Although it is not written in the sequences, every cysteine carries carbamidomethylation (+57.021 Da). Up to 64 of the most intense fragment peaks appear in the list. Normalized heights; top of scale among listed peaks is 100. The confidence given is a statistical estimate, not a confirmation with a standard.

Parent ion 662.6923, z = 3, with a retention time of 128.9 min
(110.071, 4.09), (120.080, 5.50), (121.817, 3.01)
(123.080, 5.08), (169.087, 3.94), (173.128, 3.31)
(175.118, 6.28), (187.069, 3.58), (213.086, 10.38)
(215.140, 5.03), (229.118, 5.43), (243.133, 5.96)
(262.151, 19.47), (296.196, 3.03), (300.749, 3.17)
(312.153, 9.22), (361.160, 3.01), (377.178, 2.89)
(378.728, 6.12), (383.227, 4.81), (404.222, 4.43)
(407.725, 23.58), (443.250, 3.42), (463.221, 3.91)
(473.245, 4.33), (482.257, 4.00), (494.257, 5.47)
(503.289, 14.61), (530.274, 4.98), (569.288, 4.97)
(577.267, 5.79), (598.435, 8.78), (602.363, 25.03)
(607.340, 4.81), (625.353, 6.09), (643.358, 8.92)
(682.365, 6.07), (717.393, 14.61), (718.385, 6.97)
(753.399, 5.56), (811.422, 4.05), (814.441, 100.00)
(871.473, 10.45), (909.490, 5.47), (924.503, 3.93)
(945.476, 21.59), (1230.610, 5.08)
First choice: IESLSLIDAVMPDVVQTR
Conf.: 0.99
Mods: none | Chemical formula: C86H148N22O29S | Bond coverage: 13 of 17 | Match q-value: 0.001 | Observed mass: 1985.055 Da | Order not shown by the fragments: I1-E2, S3-L4, A9-V10, Q16-T17
Labelled peaks: 175.118 [y1], 187.069 [int(DA)], 213.086 [int(PD)], 215.140 [a2], 229.118 [int(ID)], 243.133 [b2], 312.153 [b3-H2O], 404.222 [y3], 407.725 [y7++], 443.250 [b4], 473.245 [y8++], 503.289 [y4], 530.274 [b5], 602.363 [y5], 625.353 [b6-H2O], 643.358 [b6], 717.393 [y6], 814.441 [y7], 871.473 [b8], 924.503 [b9-H2O], 945.476 [y8], 1230.610 [y11]

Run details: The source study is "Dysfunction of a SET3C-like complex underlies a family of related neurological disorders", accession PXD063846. Biological source: Mus musculus. Proteins were proteolysed with trypsin. Precursors were fragmented using HCD.